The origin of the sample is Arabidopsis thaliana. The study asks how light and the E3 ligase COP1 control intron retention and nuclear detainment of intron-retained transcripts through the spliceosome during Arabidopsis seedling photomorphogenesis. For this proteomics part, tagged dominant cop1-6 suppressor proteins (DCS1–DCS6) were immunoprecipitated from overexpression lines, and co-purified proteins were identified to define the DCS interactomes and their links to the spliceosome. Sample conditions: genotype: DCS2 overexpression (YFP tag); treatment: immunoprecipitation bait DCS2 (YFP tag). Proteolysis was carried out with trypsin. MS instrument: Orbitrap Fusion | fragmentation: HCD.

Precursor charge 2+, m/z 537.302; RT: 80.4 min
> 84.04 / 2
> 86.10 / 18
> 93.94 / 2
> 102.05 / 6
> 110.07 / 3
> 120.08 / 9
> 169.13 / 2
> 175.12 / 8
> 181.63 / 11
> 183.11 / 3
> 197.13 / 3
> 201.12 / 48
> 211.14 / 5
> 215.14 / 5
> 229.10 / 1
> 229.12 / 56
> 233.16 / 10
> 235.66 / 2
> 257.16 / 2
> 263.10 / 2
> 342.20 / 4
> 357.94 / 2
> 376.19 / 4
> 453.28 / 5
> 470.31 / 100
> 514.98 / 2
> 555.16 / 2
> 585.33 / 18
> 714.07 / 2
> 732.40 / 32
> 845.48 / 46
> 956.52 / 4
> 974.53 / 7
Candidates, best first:
#1 VELFDPVVR	99%
Modified residues: none
Elemental formula: C50H80N12O14
Calculated mass: 1072.5917 Da
Bonds covered: 6 of 8
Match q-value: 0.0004
Observed mass: 1072.589 Da
Peptide ends: one end was not made by the enzyme
Order not fixed by the main ion series: P6-V8
Peak assignments: immonium E-H2O = 84.04; immonium L/I = 86.10; immonium E = 102.05; immonium F = 120.08; PV-CO internal = 169.13; y1+ = 175.12; PV internal = 197.13; a2+ = 201.12; b2+ = 229.12; y4++ = 235.66; y2-NH3+ = 257.16; FD internal = 263.10; b3+ = 342.20; LFD internal = 376.19; y4-NH3+ = 453.28; y4+ = 470.31; y5+ = 585.33; y6+ = 732.40; y7+ = 845.48; y8-H2O+ = 956.52; y8+ = 974.53